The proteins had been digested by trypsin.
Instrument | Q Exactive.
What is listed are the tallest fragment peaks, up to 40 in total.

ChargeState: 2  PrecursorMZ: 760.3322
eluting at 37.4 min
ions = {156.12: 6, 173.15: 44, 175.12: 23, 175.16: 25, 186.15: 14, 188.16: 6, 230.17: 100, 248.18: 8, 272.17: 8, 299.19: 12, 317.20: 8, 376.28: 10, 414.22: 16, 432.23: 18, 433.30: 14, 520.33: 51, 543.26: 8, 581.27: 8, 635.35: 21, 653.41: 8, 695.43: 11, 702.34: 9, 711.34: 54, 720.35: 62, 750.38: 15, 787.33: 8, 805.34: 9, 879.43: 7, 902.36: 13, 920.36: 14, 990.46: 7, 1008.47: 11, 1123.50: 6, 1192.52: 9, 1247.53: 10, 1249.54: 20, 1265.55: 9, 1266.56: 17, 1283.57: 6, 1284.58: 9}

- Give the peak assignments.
  230.17,tag ion
711.34,parent-98^2+
520.33,y3
635.35,y4
414.22,b2-98
750.38,y5
433.30,y2
902.36,b6-98
1008.47,y7
376.28,y1
543.26,b3-98
787.33,b5-98
990.46,y7-18
879.43,y6
1123.50,y8

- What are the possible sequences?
  [TMT6plex]-S[Phospho]DEEDDSGK[TMT6plex] 99%

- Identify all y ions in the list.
  y1, y2, y3, y4, y5, y6, y7 and y8.

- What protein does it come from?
  Heat shock protein HSP 90-beta (HSP90AB1, P08238), residues 255 to 263; number of other genes with the same peptide: 1.

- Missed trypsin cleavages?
  Missed sites: 0.

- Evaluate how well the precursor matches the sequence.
  Calc. m/z 760.3319, error +0.4 ppm.